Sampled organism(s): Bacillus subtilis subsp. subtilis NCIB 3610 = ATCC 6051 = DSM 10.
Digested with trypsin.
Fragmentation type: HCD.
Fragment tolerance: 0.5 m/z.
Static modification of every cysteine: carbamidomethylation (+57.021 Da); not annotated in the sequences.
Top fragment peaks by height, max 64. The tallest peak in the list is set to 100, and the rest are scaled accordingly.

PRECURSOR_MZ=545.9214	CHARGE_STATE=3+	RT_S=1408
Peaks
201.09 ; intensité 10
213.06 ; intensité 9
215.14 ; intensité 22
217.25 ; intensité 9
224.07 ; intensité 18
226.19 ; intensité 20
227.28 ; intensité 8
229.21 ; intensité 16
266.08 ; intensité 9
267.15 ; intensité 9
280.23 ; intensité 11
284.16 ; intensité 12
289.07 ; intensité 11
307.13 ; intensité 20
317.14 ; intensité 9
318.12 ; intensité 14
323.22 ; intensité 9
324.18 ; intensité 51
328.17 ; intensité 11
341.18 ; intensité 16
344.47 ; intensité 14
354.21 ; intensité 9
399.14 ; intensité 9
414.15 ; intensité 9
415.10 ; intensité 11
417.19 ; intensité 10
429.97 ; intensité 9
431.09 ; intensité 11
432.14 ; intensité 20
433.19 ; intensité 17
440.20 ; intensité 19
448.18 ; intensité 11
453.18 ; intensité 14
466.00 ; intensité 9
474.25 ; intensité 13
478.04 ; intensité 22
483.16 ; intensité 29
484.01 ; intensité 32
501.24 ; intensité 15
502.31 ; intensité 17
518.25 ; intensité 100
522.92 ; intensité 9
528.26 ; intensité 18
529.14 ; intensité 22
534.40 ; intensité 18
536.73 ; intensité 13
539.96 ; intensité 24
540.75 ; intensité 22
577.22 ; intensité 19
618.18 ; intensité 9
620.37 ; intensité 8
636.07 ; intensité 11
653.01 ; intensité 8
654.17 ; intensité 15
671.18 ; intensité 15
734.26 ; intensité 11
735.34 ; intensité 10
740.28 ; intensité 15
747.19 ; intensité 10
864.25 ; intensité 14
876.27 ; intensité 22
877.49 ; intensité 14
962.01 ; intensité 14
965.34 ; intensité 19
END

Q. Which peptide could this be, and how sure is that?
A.
#1 WHESMPQYHVGHK: firm, 99%

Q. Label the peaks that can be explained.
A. 266.08 y2-H2O | 284.16 y2 | 324.18 b2 | 341.18 y3 | 440.20 y4 | 453.18 b3 | 483.16 y8²⁺ | 484.01 y12³⁺ | 577.22 y5 | 671.18 b5 | 740.28 y6 | 965.34 y8

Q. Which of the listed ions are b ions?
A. b2, b3 and b5.

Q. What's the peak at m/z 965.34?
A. The ion at m/z 965.34 is y8, corresponding to the last 8 residues (PQYHVGHK), charge 1+.

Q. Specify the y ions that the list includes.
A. y2, y3, y4, y5, y6, y8 and y12.